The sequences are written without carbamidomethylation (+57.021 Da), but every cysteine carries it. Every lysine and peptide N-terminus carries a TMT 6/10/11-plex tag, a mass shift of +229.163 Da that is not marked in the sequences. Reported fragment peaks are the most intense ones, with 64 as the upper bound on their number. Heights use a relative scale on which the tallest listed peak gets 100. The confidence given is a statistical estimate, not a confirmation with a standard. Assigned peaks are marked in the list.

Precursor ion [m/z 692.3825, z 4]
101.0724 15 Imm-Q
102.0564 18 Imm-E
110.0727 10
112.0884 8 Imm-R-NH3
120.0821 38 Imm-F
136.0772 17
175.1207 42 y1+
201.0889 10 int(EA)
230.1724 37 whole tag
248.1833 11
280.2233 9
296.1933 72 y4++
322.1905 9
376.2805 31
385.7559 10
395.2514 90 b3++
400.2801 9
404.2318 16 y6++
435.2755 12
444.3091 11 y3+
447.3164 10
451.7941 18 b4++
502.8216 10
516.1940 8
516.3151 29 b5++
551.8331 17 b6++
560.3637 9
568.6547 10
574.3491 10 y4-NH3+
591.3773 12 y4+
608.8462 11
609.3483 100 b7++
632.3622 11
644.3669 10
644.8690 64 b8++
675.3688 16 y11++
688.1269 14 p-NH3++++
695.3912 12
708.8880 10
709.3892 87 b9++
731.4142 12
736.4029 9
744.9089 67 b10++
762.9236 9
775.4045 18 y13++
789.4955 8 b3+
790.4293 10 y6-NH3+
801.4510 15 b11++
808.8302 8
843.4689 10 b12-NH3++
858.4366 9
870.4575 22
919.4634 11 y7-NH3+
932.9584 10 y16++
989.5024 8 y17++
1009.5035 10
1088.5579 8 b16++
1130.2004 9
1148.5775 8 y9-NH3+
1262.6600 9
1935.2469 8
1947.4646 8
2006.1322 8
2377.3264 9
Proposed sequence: KSDLEAN(deam)AEALTQETDFLRR
Posterior probability: 99%
Other contenders: n/a
Mods: deamidation on N7
Monoisotopic mass: 2765.4601 Da
Intensity explained: 72%
Bonds covered: 13 of 19
Order taken from the database: K1-D3, T12-E14, T15-D16, L18-R19

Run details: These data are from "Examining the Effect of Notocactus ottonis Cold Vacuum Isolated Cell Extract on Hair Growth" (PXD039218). Skin proteins extracted, FASP trypsin digestion, TMT 10-plex labelling, basic pH reversed-phase stage-tip fractionation into 12 fractions, LC-MS/MS on Q Exactive. Sample details: organism: Mus musculus; material: skin; treatment: vehicle (propylene glycol, ethanol, water); time: 1 week; fraction: 4. Enzyme used for proteolysis: trypsin. Fragmentation by HCD; spectra measured on Q Exactive.